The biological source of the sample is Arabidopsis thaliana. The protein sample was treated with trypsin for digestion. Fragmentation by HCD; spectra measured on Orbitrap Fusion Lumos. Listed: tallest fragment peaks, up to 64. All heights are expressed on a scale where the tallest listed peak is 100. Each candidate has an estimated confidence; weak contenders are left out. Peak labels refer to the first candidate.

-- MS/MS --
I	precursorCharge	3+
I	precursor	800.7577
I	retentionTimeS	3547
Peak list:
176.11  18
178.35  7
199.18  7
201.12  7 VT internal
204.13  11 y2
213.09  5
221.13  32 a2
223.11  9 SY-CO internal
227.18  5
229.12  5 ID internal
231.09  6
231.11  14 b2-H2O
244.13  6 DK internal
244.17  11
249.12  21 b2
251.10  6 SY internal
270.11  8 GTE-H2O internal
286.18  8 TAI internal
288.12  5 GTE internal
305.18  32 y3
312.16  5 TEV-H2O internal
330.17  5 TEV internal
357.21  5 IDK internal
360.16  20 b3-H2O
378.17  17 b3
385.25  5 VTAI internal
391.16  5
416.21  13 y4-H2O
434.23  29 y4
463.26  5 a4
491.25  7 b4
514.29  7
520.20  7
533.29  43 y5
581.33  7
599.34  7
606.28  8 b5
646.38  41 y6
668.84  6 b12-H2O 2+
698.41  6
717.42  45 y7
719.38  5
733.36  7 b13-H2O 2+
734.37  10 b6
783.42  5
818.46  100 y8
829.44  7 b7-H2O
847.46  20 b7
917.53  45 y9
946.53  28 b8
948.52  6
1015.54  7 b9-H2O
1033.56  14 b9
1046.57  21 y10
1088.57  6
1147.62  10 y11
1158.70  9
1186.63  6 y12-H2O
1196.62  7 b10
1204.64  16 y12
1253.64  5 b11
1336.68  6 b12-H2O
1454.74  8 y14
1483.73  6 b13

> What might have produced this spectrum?
#1 FTEIDKLVSYGTEVTAIVETGK (99%)

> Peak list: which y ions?
y2, y3, y4, y5, y6, y7, y8, y9, y10, y11, y12 and y14.

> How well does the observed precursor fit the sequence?
The theoretical m/z is 800.7563, which gives an error of +1.7 ppm.

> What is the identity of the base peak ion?
The identity of the m/z 818.46 peak is y8: the last 8 residues (TAIVETGK), charge 1+.